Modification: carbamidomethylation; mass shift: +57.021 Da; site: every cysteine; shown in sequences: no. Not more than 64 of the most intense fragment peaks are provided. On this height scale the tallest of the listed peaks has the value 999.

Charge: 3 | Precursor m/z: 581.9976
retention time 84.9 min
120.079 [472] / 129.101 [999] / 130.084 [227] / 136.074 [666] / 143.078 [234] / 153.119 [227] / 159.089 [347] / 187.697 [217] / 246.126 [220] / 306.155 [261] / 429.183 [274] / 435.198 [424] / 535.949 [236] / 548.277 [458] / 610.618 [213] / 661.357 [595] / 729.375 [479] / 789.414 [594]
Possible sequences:
1. AKGSTGQVLLQLLEMR (90%)
Modified residues: none | Elemental formula: C75H134N22O23S | Mass error: -0.2 ppm | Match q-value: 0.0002
Labelled peaks:
120.079 [472] "b3-H2O^2" / 129.101 [999] "?" / 130.084 [227] "?" / 136.074 [666] "?" / 143.078 [234] "?" / 153.119 [227] "?" / 159.089 [347] "?" / 187.697 [217] "?" / 246.126 [220] "?" / 306.155 [261] "y2" / 429.183 [274] "?" / 435.198 [424] "y3" / 535.949 [236] "?" / 548.277 [458] "y4" / 610.618 [213] "?" / 661.357 [595] "y5" / 729.375 [479] "b8" / 789.414 [594] "y6"

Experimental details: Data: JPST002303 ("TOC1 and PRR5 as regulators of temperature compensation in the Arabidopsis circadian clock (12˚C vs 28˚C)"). The sample under study is from Arabidopsis thaliana. Proteolysis was carried out with trypsin. Measured on Orbitrap Exploris 480 (HCD).